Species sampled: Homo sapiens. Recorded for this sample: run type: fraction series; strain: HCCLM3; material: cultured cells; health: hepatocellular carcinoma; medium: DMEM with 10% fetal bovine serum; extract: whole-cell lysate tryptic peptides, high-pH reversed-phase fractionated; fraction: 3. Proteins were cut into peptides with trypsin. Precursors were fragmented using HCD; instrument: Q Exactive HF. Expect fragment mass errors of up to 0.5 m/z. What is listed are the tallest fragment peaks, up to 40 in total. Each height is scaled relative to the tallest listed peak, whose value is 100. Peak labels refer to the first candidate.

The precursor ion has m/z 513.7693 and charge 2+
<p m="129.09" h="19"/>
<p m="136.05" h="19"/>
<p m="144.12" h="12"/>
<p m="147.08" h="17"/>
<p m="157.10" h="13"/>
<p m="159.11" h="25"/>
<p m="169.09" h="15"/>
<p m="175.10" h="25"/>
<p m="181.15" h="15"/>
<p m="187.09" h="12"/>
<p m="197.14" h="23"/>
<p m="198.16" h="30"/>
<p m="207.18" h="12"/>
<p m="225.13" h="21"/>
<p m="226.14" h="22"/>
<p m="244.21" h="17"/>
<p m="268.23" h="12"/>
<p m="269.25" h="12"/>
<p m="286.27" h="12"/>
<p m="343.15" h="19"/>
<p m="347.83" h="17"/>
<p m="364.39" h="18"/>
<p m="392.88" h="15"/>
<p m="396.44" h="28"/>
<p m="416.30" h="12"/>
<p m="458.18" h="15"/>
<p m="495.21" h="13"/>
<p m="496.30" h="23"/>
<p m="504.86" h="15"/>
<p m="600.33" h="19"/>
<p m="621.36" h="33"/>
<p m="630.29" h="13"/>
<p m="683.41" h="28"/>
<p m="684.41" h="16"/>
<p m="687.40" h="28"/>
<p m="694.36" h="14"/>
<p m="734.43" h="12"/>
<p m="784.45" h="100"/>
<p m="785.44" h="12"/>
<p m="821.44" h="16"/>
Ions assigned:
y1 +R: 175.10
y3 +LQ: 416.30
y5 +SP: 600.33
y6 +S: 687.40
y7 +P: 784.45
y7++: 392.88
y1-H2O: 157.10
b2-H2O: 225.13
b2-NH3: 226.14
b5-H2O or y4-NH3: 496.30
prec-H2O++: 504.86
y7 isotope: 785.44
Likeliest peptide: QNPSSPLQR
ID confidence: 90%
Alternatives: n/a
Modifications: none | Formula: C42H71N15O15 | Share of listed intensity explained: 38% | Neutral mass: 1025.524 Da | Order taken from the database: Q1-N2, S5-P6, L7-Q8